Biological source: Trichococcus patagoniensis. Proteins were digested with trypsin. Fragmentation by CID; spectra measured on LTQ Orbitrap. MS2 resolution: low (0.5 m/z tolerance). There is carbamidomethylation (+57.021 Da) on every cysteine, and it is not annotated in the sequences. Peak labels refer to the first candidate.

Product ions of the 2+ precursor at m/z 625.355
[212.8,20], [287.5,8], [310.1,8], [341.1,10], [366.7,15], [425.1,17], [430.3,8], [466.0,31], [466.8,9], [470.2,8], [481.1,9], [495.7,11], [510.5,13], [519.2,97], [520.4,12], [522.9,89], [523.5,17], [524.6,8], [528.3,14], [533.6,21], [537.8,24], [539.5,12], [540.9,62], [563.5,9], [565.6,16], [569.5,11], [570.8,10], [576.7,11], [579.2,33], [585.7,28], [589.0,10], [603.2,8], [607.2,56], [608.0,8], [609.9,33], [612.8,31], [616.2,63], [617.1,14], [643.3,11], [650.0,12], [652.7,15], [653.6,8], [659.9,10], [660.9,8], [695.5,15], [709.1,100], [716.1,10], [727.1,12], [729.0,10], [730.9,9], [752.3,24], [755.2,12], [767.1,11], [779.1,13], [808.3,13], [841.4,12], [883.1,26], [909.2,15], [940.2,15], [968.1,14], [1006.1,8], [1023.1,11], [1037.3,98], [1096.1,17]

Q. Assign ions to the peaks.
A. 310.1 [y2 +YK] | 466.0 [y4 +VG] | 522.9 [y5 +G] | 709.1 [y6 +W] | 808.3 [y7 +V] | 909.2 [y8 +T] | 1037.3 [y9 +Q] | 519.2 [y9(2+)] | 212.8 [b2 +VI] | 341.1 [b3 +Q] | 540.9 [b5 +TV] | 727.1 [b6 +W] | 883.1 [b8 +GV] | 940.2 [b9 +G] | 425.1 [b4-NH3] | 767.1 [b7-NH3] | 616.2 [p-H2O(2+)] | 466.8 [y4 13C]

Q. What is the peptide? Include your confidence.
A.
1. VIQTVWGVGYK (confidence 99%)